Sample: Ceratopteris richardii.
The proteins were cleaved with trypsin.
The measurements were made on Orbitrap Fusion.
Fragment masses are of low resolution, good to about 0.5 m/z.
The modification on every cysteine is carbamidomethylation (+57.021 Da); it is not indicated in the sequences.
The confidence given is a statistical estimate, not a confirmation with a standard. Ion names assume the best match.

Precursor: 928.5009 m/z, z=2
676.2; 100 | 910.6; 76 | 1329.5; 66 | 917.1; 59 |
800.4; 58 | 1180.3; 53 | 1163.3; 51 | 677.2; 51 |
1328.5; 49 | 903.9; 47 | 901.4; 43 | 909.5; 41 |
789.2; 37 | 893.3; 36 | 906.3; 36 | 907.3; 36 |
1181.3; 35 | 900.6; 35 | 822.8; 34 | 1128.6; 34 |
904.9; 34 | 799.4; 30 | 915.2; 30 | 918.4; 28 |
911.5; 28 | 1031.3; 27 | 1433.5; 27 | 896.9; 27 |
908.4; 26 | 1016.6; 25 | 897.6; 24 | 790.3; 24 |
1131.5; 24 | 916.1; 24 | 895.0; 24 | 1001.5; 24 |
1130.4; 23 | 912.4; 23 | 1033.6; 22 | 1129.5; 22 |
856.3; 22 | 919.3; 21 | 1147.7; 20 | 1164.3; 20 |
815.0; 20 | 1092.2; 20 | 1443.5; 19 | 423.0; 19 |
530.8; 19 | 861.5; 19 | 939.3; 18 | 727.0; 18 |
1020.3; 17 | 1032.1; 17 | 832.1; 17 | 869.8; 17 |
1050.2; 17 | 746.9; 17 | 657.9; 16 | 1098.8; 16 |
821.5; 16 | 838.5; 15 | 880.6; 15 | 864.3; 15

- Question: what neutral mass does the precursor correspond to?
  Neutral mass: 1854.987 Da; formula: (m/z − 1.00728) × 2.

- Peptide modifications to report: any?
  Modifications to report: none.

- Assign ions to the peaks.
  423.0 y3 | 676.2 y6 | 677.2 y6 iso1 | 789.2 y7 | 790.3 y7 iso1 | 917.1 y8 | 939.3 b9 | 1050.2 b10-NH3 | 1130.4 y10 | 1180.3 b11 | 1181.3 b11 iso1 | 1328.5 y12 | 1433.5 b14

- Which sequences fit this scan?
  NIADNPTNVQLPGVYIK (0.99)

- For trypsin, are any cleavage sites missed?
  No site was missed.

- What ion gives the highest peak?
  Identity of m/z 676.2: y6 - the last 6 residues (PGVYIK), charge 1+.

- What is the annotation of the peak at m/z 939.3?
  m/z: 939.3 | Ion: b9 | Description: the first 9 residues (NIADNPTNV), charge 1+